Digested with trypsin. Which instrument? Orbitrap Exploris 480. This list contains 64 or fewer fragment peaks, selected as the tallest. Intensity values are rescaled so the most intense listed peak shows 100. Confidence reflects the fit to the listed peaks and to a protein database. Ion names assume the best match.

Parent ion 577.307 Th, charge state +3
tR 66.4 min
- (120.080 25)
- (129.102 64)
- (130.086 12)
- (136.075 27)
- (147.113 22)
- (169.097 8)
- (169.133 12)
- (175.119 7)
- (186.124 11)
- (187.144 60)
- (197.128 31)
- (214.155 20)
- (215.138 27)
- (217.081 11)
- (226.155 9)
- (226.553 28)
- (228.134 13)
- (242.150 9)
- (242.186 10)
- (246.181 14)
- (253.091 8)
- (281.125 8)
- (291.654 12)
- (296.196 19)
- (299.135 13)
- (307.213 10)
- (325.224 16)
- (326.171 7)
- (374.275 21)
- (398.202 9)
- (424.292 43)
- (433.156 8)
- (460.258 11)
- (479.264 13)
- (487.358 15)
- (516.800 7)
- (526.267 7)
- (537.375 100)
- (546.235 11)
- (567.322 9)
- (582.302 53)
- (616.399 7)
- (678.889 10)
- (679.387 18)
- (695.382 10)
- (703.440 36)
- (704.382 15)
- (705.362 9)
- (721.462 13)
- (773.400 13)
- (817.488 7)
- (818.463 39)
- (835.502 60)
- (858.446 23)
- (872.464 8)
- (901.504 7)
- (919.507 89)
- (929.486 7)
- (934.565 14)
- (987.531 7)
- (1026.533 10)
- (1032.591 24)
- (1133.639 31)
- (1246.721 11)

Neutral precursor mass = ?
It comes to 1728.899 Da, via (m/z − 1.00728) × 3.

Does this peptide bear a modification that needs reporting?
No reportable modification.

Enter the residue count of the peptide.
A total of 14 residues.

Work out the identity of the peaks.
y1 +R 175.12, y4 +PYF 582.30, y4²⁺ 291.65, y5 +I 695.38, y6 +Y 858.45, y7 +A 929.49, y8 +P 1026.53, b4 479.26, b6 +PQ 704.38, b8 +PA 872.46, Imm-F 120.08, Imm-Y 136.08

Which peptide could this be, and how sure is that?
IIHDPQPAYIPYFR
How sure: secure
Competing matches: none

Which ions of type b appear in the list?
b4, b6 and b8.

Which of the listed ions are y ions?
y1, y4, y5, y6, y7 and y8.

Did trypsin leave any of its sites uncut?
No missed cleavages.